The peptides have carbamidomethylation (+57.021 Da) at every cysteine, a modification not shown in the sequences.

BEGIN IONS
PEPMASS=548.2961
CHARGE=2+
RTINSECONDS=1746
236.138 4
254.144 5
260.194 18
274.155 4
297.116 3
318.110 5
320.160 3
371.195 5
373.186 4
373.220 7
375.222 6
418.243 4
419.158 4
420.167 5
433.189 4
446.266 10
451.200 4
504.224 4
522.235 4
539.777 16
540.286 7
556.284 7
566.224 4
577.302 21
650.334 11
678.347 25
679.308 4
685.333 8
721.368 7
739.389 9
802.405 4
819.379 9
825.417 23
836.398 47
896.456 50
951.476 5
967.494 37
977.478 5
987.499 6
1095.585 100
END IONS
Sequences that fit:
#1 KAAFTMADLK, firm, 99%
Mods: none; Calculated monoisotopic mass: 1094.5794 Da; Bond coverage: 8 of 9; Protein's organism: Caulobacter vibrioides; Precursor neutral mass: 1094.578 Da
Annotated peaks: y2 260.194 | y3 375.222 | y4 446.266 | y5 577.302 | y6 678.347 | y7 825.417 | y8 896.456 | y9 967.494 | b4 418.243 | b6 650.334 | b7 721.368 | b8 836.398 | b8-NH3 819.379 | parent-NH3²⁺ 539.777 | parent 1095.585 | int(MAD) 318.110 | int(AFT) 320.160 | int(TMAD) 419.158 | int(AFTM) 451.200

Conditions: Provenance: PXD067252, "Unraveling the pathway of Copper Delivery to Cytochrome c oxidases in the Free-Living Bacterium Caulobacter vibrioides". Species sampled: Caulobacter vibrioides NA1000. Recorded for this sample: strain: NA1000; material: whole cells. Digested with trypsin. Instrument | timsTOF Pro.